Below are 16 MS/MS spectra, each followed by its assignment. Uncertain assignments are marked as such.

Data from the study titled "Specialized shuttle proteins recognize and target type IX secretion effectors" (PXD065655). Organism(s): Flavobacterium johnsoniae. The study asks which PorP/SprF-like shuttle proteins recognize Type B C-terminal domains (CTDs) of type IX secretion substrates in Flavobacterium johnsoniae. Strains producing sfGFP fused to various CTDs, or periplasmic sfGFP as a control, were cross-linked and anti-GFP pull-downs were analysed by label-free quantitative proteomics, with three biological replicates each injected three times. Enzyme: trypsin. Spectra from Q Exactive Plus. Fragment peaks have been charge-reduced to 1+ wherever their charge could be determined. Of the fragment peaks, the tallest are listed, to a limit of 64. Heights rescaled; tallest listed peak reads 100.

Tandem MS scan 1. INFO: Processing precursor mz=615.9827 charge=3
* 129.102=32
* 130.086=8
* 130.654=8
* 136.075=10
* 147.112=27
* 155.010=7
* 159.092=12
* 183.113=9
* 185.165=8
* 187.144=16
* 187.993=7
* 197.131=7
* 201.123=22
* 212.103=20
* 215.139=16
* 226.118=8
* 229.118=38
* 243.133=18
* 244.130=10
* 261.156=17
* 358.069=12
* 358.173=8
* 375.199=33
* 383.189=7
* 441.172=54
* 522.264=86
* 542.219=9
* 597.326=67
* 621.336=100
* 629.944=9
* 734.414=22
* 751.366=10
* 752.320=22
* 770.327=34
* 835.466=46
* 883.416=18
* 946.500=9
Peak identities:
m/z 147.112: y1
m/z 261.156: y2
m/z 375.199: y3
m/z 522.264: y4
m/z 621.336: y5
m/z 734.414: y6
m/z 835.466: y7
m/z 229.118: b2
m/z 770.327: b7
m/z 883.416: b8
m/z 129.102: y1-H2O
m/z 130.086: y1-NH3
m/z 244.130: y2-NH3
m/z 358.173: y3-NH3
m/z 946.500: y8-NH3
m/z 752.320: b7-H2O
m/z 201.123: a2
m/z 187.144: int TL-CO
m/z 212.103: int PN
m/z 215.139: int TL
m/z 441.172: int PNND
Candidate: LDTPNNDIQTLVFNNK
Est. probability: 99%
Formula: C80H128N22O28
Calculated mass: 1844.9268 Da
Intensity explained: 75%
Source protein: Outer membrane protein assembly factor BamB, contains PQQ-like beta-propeller repeat (SAMN05444388_10182, A0A1M6RVF6)
Position in protein: 176-191
Measured neutral mass: 1844.926 Da

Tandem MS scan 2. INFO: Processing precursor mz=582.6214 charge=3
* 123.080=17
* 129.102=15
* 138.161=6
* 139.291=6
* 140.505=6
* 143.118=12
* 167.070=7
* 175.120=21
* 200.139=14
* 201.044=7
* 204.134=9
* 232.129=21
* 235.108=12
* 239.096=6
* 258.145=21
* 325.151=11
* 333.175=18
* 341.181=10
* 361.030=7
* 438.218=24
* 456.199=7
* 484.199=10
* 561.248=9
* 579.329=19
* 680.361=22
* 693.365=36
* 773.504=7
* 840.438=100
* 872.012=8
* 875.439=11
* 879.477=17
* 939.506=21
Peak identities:
m/z 175.120: y1
m/z 579.329: y4
m/z 693.365: y5
m/z 840.438: y6
m/z 939.506: y7
m/z 484.199: b5-H2O
m/z 258.145: int SGI
Candidate: ESGIDFSAVFNQYLR
Est. probability: 90%
Formula: C79H116N20O25
Calculated mass: 1744.8420 Da
Intensity explained: 44%
Source protein: Peptidase family M1, membrane alanine aminopeptidase (Fjoh_2868, A5FFX2)
Position in protein: 462-476
Measured neutral mass: 1744.842 Da

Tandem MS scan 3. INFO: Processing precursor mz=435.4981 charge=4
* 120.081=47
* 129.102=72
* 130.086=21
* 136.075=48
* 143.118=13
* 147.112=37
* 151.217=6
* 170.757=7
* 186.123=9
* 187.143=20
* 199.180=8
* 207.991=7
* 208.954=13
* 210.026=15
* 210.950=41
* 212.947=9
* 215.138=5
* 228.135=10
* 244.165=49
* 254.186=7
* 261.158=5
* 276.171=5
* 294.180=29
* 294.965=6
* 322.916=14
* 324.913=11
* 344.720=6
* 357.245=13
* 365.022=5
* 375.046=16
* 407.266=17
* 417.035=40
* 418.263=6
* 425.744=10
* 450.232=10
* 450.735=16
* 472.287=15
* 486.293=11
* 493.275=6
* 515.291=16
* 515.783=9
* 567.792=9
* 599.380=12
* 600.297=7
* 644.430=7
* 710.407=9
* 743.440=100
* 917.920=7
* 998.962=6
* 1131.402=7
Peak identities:
m/z 147.112: y1
m/z 244.165: y2
m/z 357.245: y3
m/z 486.293: y4
m/z 599.380: y5
m/z 418.263: y11(3+)
m/z 600.297: b6
m/z 450.232: b9(2+)
m/z 129.102: y1-H2O
m/z 130.086: y1-NH3
m/z 710.407: y6-NH3
m/z 120.081: b3-H2O(2+)
Candidate: AGKDDIKGNLQLELPK
Est. probability: 99%
Formula: C76H131N21O25
Calculated mass: 1737.9625 Da
Intensity explained: 34%
Measured neutral mass: 1737.963 Da

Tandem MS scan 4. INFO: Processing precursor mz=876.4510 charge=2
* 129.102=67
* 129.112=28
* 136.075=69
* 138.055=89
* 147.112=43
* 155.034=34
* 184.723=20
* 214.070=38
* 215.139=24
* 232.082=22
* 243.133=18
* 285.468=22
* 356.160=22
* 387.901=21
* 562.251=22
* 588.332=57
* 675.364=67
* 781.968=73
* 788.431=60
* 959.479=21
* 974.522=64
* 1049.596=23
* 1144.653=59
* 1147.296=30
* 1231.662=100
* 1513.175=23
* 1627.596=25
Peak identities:
m/z 147.112: y1
m/z 588.332: y5
m/z 675.364: y6
m/z 974.522: y8
m/z 1231.662: y11
m/z 129.102: y1-H2O
Candidate: TGNTFSGLWISPDTKK
Est. probability: 90%
Formula: C79H122N20O25
Calculated mass: 1750.8890 Da
Intensity explained: 35%
Source protein: Uncharacterized protein (SAMN05444388_11390, A0A1M5UBV6)
Position in protein: 99-114
Measured neutral mass: 1750.887 Da

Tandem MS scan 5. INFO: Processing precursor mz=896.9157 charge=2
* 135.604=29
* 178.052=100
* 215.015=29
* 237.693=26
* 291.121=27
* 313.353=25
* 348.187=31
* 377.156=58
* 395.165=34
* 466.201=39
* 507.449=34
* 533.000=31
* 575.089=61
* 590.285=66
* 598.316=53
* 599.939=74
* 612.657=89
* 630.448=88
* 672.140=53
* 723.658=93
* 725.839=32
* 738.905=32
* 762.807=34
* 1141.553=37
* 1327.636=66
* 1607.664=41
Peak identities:
m/z 348.187: y4
m/z 1141.553: y12
m/z 1327.636: y13
m/z 395.165: b3
m/z 466.201: b4
m/z 377.156: b3-H2O
Candidate: EQHAWTYGANSSIGSGK
Est. probability: 90%
Formula: C77H113N23O27
Calculated mass: 1791.8176 Da
Intensity explained: 21%
Measured neutral mass: 1791.817 Da

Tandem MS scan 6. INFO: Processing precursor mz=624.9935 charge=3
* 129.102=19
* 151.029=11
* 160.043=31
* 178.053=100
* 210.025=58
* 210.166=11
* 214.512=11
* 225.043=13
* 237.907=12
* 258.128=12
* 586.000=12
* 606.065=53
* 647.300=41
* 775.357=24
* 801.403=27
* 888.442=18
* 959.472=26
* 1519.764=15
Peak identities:
m/z 647.300: y6
m/z 775.357: y7
m/z 888.442: y8
m/z 959.472: y9
m/z 801.403: b8
m/z 129.102: y1-H2O
Candidate: VKTSEANAIAIQGENEAK
Est. probability: 90%
Formula: C78H133N23O30
Calculated mass: 1871.9589 Da
Intensity explained: 31%
Source protein: Flotillin (SAMN05444388_10855, A0A1M5R9L7)
Position in protein: 267-284
Measured neutral mass: 1871.959 Da

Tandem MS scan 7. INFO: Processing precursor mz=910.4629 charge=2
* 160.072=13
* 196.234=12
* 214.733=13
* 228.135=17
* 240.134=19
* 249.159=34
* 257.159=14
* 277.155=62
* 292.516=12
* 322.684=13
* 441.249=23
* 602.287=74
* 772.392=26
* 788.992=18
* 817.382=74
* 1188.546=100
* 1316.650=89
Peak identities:
m/z 602.287: y5
m/z 817.382: y7
m/z 1188.546: y10
m/z 1316.650: y11
m/z 772.392: y13(2+)
m/z 277.155: b2
m/z 249.159: a2
m/z 228.135: int VQ
m/z 257.159: int QK
Candidate: YLVQKEEISQPSENR
Est. probability: 90%
Formula: C78H126N22O28
Calculated mass: 1818.9112 Da
Intensity explained: 80%
Source protein: DUF4292 domain-containing protein (SAMN05444388_101880, A0A1M5HJ96)
Position in protein: 182-196
Measured neutral mass: 1818.911 Da

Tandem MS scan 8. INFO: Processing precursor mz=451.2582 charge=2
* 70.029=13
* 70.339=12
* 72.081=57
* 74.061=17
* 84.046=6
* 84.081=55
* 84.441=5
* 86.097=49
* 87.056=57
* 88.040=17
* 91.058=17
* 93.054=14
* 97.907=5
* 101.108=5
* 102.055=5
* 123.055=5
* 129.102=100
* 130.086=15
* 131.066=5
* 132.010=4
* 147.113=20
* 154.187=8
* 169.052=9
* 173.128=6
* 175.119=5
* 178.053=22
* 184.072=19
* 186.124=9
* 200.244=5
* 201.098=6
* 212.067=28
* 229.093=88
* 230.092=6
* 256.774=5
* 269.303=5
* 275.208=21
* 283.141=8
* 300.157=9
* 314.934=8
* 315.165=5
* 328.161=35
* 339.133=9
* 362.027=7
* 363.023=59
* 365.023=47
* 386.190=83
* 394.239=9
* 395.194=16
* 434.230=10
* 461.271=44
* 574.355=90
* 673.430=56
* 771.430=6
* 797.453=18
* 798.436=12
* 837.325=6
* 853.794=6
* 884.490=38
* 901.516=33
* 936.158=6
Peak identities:
m/z 147.113: y1
m/z 275.208: y2
m/z 461.271: y4
m/z 574.355: y5
m/z 673.430: y6
m/z 394.239: y7(2+)
m/z 229.093: b2
m/z 328.161: b3
m/z 129.102: y1-H2O
m/z 130.086: y1-NH3
m/z 212.067: b2-NH3
m/z 87.056: a1
m/z 201.098: a2
m/z 901.516: p
m/z 300.157: int LGE
m/z 315.165: int GEK
m/z 72.081: imm(V)
m/z 84.046: imm(E-H2O)
m/z 84.081: imm(K-NH3)
m/z 86.097: imm(L/I)
m/z 101.108: imm(K)
m/z 102.055: imm(E)
Candidate: NNVLGEKK
Est. probability: 98%
Formula: C38H68N12O13
Calculated mass: 900.5029 Da
Intensity explained: 59%
Measured neutral mass: 900.502 Da

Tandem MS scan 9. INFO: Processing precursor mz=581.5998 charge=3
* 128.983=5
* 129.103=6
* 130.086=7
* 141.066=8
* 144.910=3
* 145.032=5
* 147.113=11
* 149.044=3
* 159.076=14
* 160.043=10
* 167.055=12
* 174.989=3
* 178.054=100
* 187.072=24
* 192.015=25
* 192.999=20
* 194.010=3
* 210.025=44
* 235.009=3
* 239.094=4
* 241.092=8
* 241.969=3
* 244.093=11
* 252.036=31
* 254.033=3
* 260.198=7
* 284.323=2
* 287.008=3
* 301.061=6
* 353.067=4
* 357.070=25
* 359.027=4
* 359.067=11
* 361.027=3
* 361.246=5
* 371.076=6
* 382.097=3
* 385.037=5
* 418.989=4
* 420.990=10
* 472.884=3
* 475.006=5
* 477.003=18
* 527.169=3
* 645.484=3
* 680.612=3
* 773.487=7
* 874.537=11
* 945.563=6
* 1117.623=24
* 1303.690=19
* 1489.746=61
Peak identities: -
Candidate: no peptide assigned
Measured neutral mass: 1741.778 Da

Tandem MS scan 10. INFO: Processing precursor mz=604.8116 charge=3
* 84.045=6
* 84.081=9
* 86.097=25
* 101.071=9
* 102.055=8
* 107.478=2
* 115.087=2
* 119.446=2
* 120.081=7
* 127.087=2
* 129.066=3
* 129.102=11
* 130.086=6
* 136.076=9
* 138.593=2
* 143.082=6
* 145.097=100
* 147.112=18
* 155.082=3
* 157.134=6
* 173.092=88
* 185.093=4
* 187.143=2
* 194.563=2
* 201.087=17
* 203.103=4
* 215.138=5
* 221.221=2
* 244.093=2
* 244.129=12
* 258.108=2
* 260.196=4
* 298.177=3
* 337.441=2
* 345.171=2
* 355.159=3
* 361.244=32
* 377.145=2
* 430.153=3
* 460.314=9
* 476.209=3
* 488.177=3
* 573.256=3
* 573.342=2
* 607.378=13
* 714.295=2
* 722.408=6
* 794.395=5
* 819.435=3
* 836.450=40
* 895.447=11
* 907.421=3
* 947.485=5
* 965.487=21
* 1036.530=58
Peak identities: -
Candidate: unidentified
Measured neutral mass: 1811.413 Da

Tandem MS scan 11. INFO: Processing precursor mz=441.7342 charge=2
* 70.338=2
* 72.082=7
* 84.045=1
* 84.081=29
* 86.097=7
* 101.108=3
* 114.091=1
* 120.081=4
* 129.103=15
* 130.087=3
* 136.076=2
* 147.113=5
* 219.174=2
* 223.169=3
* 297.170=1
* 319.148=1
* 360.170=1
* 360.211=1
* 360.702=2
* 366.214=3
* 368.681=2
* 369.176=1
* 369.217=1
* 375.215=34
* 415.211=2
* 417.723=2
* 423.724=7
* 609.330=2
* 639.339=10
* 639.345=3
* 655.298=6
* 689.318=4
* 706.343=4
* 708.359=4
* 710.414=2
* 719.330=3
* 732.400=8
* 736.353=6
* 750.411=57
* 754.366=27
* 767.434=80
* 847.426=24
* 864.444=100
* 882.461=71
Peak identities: -
Candidate: unknown
Measured neutral mass: 881.454 Da

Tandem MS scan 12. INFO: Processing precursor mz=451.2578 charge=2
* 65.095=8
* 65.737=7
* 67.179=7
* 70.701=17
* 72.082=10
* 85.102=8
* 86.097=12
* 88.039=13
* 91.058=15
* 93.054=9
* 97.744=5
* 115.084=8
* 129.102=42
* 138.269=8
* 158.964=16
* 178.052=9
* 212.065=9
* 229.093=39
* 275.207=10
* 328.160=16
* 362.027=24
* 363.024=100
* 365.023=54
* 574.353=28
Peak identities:
m/z 275.207: y2
m/z 574.353: y5
m/z 229.093: b2
m/z 328.160: b3
m/z 129.102: y1-H2O
m/z 212.065: b2-NH3
m/z 72.082: imm(V)
m/z 86.097: imm(L/I)
Candidate: NNVLGEKK
Est. probability: 55%
Measured neutral mass: 900.501 Da

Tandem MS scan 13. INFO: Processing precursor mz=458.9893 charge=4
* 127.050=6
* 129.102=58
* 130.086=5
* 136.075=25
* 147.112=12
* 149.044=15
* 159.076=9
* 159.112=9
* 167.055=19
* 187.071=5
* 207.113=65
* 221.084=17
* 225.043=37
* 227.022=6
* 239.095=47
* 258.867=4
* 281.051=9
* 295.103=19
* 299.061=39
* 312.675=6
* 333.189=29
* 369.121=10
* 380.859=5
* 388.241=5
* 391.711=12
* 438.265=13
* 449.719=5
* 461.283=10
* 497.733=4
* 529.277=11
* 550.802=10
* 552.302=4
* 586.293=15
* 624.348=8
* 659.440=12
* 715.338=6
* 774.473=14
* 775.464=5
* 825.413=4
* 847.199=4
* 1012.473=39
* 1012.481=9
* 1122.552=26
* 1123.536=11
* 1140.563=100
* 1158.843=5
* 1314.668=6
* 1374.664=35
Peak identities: -
Candidate: no peptide assigned
Measured neutral mass: 1831.928 Da

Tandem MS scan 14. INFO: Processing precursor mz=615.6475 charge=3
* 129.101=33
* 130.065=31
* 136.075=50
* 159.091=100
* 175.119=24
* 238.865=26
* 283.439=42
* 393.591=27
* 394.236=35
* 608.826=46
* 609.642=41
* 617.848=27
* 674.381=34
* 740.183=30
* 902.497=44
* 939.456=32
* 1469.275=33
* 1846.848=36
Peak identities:
m/z 175.119: y1
m/z 674.381: y5
m/z 394.236: y6(2+)
m/z 902.497: y7
m/z 608.826: y10(2+)
m/z 609.642: p-H2O(3+)
m/z 159.091: imm(W)
Candidate: QWWQTNVDIKELER
Est. probability: 90%
Formula: C83H125N23O25
Calculated mass: 1843.9217 Da
Intensity explained: 47%
Source protein: SusC-like TonB-dependent receptor (Fjoh_0403, A5FMY7)
Position in protein: 444-457
Measured neutral mass: 1843.921 Da

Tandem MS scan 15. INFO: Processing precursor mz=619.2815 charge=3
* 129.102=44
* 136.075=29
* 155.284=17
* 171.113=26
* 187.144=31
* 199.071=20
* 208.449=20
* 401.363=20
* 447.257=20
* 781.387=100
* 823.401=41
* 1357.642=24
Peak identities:
m/z 171.113: b2
m/z 781.387: b8
m/z 129.102: y1-H2O
Candidate: VAGPVENNGC[+57.0215]PWPDTDK
Est. probability: 60%
Measured neutral mass: 1854.823 Da

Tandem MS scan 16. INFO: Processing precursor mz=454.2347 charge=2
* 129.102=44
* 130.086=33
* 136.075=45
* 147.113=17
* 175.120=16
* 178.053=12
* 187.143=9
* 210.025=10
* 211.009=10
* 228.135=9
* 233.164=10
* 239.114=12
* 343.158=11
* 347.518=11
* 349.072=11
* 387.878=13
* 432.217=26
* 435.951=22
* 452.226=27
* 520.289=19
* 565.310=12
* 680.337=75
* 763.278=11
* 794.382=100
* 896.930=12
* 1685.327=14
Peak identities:
m/z 175.120: y1
m/z 452.226: y3
m/z 565.310: y4
m/z 680.337: y5
m/z 794.382: y6
m/z 228.135: b2
m/z 343.158: b3
m/z 136.075: imm(Y)
Candidate: INDLYNR
Est. probability: 90%
Formula: C39H62N12O13
Calculated mass: 906.4559 Da
Intensity explained: 50%
Measured neutral mass: 906.455 Da